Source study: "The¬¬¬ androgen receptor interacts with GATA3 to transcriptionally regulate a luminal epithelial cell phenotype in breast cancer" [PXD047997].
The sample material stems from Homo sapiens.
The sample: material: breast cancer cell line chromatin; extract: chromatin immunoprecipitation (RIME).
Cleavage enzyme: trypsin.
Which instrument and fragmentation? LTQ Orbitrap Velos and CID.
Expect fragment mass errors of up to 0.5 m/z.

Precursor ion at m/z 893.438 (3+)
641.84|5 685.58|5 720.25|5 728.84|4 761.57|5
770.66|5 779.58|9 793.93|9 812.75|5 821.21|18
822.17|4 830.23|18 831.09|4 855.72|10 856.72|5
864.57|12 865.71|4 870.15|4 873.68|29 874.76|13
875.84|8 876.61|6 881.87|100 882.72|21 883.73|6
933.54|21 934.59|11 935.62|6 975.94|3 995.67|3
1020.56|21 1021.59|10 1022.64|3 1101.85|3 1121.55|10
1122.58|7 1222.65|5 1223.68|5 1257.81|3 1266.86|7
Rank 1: LGNLKLQEEGEASSTTSPTEETTQK [90%]
Mods: none
Formula: C110H184N30O47
Intensity explained: 46%
Bonds covered: 8 of 24
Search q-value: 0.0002
Precursor neutral mass: 2677.292 Da
Residues whose order the peaks leave open: L1-A12, P18-E21, T22-Q24
Ions assigned: 641.84 = b12^2, 685.58 = b13^2, 728.84 = b14^2, 779.58 = b15^2, 821.21 = b16-H2O^2, 830.23 = b16^2, 864.57 = b17-H2O^2, 873.68 = b17^2, 933.54 = y8, 934.59 = y8 13C, 1020.56 = y9, 1021.59 = y9 13C, 1101.85 = b21^2, 1121.55 = y10, 1122.58 = y10 13C, 1222.65 = y11, 1223.68 = y11 13C, 1266.86 = b24^2